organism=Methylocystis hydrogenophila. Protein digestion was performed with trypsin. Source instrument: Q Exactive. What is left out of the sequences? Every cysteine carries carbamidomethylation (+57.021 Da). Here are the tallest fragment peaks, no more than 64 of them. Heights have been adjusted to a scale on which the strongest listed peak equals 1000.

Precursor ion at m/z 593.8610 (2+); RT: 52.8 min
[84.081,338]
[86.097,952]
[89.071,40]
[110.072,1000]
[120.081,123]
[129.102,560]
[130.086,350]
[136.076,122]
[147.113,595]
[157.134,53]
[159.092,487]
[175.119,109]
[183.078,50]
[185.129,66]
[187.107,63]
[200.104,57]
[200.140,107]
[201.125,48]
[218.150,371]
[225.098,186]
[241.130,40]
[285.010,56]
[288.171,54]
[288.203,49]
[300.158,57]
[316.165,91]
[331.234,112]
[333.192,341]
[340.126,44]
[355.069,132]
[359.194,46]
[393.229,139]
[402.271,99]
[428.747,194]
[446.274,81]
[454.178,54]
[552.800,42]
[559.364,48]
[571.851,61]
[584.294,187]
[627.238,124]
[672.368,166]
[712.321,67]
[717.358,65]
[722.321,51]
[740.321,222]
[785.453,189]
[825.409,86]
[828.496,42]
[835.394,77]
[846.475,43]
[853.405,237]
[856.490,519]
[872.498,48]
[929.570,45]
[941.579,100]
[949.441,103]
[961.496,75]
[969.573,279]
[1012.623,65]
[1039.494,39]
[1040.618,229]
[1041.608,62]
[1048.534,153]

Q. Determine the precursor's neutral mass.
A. Computed: 1185.707 Da. Method: (m/z − 1.00728) × 2.

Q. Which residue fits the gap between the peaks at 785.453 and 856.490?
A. It works out to 71.037, which fits alanine (A) (residue mass 71.037).

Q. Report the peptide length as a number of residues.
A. Residues: 11.

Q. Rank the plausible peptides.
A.
- TRAETLIALAK (confidence 99%)

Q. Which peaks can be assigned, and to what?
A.
86.10: imm. L/I
147.11: y1
129.10: y1-H2O
856.49: b8
218.15: y2
130.09: y1-NH3
84.08: imm. K-NH3
969.57: b9
1040.62: b10
428.75: b8^2
785.45: b7
672.37: b6
393.23: b7^2
331.23: y3
200.14: y2-H2O
941.58: a9
402.27: y4
185.13: internal-IA
1012.62: a10
157.13: internal-IA-CO
201.13: y2-NH3
929.57: y9
828.50: a8
241.13: b2-NH3
Looks chimeric with: HSDTGELLWK, charge 2, m/z 593.30; its peaks: b2 225.10, y2 333.19, b3 340.13, y3 446.27, y4 559.36, b6 627.24, b7 740.32, y7 846.48, b8 853.41, y8 961.50, y9 1048.53